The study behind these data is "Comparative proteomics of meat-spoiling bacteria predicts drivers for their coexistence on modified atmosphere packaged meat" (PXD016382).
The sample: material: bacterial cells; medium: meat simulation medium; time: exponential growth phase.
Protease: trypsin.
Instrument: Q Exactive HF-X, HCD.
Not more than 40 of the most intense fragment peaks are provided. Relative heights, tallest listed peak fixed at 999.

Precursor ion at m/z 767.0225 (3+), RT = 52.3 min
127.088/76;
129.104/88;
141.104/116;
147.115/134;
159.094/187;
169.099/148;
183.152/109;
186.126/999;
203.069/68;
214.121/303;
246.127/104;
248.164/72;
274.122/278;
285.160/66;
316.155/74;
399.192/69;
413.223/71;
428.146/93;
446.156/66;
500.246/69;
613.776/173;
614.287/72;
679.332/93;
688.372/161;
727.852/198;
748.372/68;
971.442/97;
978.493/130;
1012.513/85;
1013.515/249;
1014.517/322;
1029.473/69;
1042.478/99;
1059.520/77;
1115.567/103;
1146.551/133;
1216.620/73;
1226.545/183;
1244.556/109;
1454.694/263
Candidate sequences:
#1 NVEDNSWPIW[+15.9949]AYEHMYTK (highly likely, 85%)
Molecular formula: C105H143N25O32S | Precursor error: +17.6 ppm | Intensity explained: 59% | Bond coverage: 8 of 17 | Observed mass: 2298.046 Da | Residues the ladder does not order: N1-V2, E3-W7, P8-I9, Y12-E13, H14-Y16
Annotation: 186.126 -> a2; 214.121 -> b2; 274.122 -> SW internal; 1454.694 -> y11; 727.852 -> y11 2+; 159.094 -> imm(W); 1226.545 -> y9-H2O; 613.776 -> y9-H2O 2+; 147.115 -> y1; 1244.556 -> y9; 246.127 -> SW-CO internal; 1042.478 -> y8; 971.442 -> y7; 679.332 -> y5; 129.104 -> y1-H2O; 248.164 -> y2; 413.223 -> PIW[+15.9949] internal; 446.156 -> EDNS internal